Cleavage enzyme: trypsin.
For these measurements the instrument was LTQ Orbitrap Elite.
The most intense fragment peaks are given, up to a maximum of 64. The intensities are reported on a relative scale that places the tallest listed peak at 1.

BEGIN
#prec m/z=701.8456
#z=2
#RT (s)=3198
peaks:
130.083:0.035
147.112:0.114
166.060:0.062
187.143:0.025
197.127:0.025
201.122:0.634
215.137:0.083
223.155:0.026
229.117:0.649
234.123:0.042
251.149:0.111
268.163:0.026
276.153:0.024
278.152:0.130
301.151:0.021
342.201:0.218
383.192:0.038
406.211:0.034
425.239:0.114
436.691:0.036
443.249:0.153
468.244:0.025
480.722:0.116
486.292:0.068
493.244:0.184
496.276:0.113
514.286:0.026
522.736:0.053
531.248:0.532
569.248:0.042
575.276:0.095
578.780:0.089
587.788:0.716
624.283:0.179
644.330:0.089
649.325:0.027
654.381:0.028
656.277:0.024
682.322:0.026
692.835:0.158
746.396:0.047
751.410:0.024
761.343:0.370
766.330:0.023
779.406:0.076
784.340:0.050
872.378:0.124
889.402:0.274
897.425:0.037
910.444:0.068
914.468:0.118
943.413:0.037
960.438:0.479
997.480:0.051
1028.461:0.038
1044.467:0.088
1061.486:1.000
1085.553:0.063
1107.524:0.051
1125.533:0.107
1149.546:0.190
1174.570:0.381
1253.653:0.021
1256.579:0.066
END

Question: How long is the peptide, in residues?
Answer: 12 amino acid residues.

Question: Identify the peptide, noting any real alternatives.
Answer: DIITAQHMSQMK (confidence 0.99)

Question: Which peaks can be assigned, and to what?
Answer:
147.112  y1
187.143  IT-CO internal
197.127  IT-H2O internal
201.122  a2
215.137  IT internal
229.117  b2
278.152  y2
301.151  TAQ internal
342.201  b3
406.211  y3
425.239  b4-H2O
436.691  y7-NH3++
443.249  b4
480.722  y8++
486.292  a5
493.244  y4
496.276  b5-H2O
514.286  b5
522.736  y9-NH3++
531.248  y9++
578.780  y10-H2O++
587.788  y10++
624.283  y5
644.330  y11++
692.835  p-H2O++
751.410  a7
761.343  y6
779.406  b7
872.378  y7-NH3
889.402  y7
910.444  b8
943.413  y8-NH3
960.438  y8
997.480  b9
1044.467  y9-NH3
1061.486  y9
1107.524  b10-H2O
1125.533  b10
1174.570  y10
1256.579  b11

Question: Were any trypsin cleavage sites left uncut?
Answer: Missed cleavages: none.

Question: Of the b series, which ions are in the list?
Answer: b2, b3, b4, b5, b7, b8, b9, b10 and b11.